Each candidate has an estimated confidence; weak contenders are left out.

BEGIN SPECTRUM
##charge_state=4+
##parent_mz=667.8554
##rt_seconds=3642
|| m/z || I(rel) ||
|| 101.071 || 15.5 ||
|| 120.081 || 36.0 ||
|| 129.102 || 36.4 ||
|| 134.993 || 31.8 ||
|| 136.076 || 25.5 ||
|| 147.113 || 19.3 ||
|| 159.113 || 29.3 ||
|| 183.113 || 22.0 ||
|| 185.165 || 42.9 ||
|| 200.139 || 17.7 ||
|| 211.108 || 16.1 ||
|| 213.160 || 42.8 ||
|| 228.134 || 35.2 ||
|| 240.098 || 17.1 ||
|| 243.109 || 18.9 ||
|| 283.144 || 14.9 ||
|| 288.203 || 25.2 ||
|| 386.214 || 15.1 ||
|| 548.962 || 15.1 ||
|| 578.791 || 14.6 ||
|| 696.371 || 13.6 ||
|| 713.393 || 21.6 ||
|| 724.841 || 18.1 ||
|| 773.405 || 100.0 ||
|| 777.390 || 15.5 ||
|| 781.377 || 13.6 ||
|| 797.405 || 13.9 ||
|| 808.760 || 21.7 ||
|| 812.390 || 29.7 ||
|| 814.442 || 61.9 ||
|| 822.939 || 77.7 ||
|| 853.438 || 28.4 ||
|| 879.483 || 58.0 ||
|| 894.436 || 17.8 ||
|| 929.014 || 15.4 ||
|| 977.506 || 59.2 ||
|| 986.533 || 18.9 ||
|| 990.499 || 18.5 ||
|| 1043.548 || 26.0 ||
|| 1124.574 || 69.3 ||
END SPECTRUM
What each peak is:
* 147.113 = y_1 +K
* 853.438 = y_8
* 990.499 = y_9 +H
* 773.405 = y_14^2
* 822.939 = y_15^2 +V
* 548.962 = y_15^3
* 879.483 = y_16^2 +L
* 929.014 = y_17^2 +V
* 986.533 = y_18^2 +D
* 1043.548 = y_19^2 +N
* 228.134 = b_2 +LN
* 812.390 = b_7
* 129.102 = y_1-H2O
* 211.108 = b_2-NH3
* 894.436 = b_8-NH3
* 200.139 = a_2
* 185.165 = int. VL-CO
* 213.160 = int. VL
* 243.109 = int. NQ
* 101.071 = imm(Q)
* 120.081 = imm(F)
Top candidate: LNQNLNDVLVGLEKQHGSNTFTVK
Estimated probability: 90%
Mods: none
Monoisotopic mass: 2667.3980 Da
Explained intensity: 58%
Protein: Myc box-dependent-interacting protein 1 (BIN1, O00499)
Neutral mass: 2667.392 Da

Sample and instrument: The biological source of the sample is Homo sapiens. Deep proteome mapping of normal healthy human ureter tissue. Whole-tissue protein extract was prefractionated by OFFGel isoelectric focusing into 12 fractions, each digested and analysed separately, and the resulting proteome was compared qualitatively with urine, urinary exosome, kidney, bladder and prostate databases. Sample conditions: run type: fraction series; material: ureter tissue; clinical group: healthy; extract: whole tissue protein extract, OFFGel isoelectric focusing prefractionation, tryptic digest; method: Q Exactive, 120 min reversed-phase gradient, DDA; fraction: OFFGel fraction 3. The peptides come from proteins digested with trypsin. Which fragmentation method? HCD.